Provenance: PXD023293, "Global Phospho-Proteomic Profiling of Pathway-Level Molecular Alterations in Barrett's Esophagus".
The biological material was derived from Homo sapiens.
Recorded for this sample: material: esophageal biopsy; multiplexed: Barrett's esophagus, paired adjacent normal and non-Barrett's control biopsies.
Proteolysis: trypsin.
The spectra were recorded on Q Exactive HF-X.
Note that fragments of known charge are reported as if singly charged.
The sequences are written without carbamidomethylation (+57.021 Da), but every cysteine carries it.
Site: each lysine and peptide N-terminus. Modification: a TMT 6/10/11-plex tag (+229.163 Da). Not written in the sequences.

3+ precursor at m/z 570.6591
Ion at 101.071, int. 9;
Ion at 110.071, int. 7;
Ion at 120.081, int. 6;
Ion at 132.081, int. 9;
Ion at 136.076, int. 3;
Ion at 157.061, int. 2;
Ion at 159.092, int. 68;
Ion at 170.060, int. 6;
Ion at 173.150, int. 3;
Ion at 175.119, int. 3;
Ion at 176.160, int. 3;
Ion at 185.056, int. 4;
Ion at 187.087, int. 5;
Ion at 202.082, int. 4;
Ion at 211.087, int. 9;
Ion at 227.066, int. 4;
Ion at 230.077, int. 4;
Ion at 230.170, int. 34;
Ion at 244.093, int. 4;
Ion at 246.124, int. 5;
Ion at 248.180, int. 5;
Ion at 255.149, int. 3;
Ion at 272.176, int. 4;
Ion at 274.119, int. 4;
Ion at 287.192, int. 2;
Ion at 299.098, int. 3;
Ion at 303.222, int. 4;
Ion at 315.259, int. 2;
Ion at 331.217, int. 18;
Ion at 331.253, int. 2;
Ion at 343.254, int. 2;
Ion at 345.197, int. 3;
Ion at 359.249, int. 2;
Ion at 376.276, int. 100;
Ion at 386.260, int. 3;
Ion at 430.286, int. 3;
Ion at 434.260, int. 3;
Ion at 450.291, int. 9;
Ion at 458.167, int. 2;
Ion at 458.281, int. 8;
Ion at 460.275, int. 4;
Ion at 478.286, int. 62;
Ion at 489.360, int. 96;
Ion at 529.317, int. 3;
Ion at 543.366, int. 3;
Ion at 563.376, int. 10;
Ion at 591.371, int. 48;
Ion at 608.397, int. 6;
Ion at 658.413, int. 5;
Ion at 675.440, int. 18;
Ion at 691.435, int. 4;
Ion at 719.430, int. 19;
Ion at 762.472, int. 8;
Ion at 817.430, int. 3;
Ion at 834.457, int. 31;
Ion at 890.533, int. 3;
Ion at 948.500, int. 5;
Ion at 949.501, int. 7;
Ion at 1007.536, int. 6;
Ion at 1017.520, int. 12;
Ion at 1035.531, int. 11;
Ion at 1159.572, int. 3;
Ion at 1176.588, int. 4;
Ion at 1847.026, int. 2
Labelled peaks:
mz,ion
376.28,y1 +K
489.36,y2 +I
675.44,y3 +W
762.47,y4 +S
331.22,b1 +T
478.29,b2 +F
591.37,b3 +L
719.43,b4 +Q
834.46,b5 +D
948.50,b6 +N
1035.53,b7 +S
359.25,y1-17
658.41,y3-17
460.28,b2-18
817.43,b5-17
1017.52,b7-18
303.22,a1
450.29,a2
563.38,a3
691.44,a4
1007.54,a7
202.08,internal NS
230.08,internal DN
244.09,internal QD
246.12,internal SW-28
274.12,internal SW
101.07,immonium Q
120.08,immonium F
159.09,immonium W
230.17,cleaved tag
Matches:
- TFLQDNSWIK [very strong, 99%]
Chemical formula: C74[13C]8H126N16[15N]2O21 | Calculated monoisotopic mass: 1708.9554 Da | Bond coverage: 9 of 9 | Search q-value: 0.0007 | Protein: Sciellin (SCEL, O95171) | Taxon: Homo sapiens | Observed mass: 1708.955 Da | Residues whose order the peaks leave open: none